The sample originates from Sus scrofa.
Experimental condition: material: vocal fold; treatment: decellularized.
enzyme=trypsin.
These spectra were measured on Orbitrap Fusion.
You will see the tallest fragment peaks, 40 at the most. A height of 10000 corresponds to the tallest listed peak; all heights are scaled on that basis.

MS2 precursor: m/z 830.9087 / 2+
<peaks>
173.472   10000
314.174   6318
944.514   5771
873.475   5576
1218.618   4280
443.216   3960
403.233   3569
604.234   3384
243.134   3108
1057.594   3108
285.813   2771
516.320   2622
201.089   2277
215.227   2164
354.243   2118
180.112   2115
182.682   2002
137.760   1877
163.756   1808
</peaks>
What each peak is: 403.233 y4 | 516.320 y5 +I | 873.475 y8 +DEL | 944.514 y9 +A | 1057.594 y10 +L | 1218.618 y11 +C(cm) | 243.134 b2 +(fo)-TI | 314.174 b3 +A | 443.216 b4 +E | 604.234 b5 +C(cm) | 201.089 internal-AE
Proposed sequence: (fo)-TIAEC(cm)LADELINAAK (prob. 85%)
Monoisotopic mass: 1659.8026 Da; Cleavages seen: 8 of 14